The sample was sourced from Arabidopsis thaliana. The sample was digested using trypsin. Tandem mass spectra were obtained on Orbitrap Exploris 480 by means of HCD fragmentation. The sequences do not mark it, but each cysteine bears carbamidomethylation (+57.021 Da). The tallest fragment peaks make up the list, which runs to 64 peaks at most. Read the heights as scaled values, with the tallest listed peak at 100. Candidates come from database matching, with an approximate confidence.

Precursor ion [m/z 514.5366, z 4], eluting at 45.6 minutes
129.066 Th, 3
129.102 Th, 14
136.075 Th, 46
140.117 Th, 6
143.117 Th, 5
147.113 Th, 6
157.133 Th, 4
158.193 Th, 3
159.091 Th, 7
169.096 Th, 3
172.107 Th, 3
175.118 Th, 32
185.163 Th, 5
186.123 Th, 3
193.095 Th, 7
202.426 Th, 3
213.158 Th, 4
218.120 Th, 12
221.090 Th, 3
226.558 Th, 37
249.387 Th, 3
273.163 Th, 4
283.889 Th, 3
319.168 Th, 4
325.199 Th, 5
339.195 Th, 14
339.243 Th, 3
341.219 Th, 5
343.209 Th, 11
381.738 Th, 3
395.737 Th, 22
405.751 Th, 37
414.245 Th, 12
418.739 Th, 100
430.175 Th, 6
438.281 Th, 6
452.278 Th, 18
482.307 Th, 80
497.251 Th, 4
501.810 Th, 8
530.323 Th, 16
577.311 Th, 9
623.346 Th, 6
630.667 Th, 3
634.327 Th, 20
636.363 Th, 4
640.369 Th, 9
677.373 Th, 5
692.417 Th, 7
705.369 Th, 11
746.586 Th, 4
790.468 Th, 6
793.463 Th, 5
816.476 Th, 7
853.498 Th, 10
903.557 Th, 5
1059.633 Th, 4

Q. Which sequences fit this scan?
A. RLNHGVLLVGYGAAGYAPAR
P(correct): 0.99
Other possibilities: none

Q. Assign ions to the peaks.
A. 136.075 Y immonium; 172.107 y3++; 175.118 y1; 325.199 y3-H2O; 339.195 b6++; 343.209 y3; 395.737 b7++; 414.245 y4; 452.278 b8++; 501.810 b9++; 530.323 b10++; 577.311 y5; 634.327 y6; 640.369 b12++; 677.373 b6; 705.369 y7; 790.468 b7; 903.557 b8; 1059.633 b10

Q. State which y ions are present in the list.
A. y1, y3, y4, y5, y6 and y7.

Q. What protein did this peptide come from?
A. Cysteine protease RD19A (RD19A, P43296), residues 299 to 318; number of other genes with the same peptide: 2.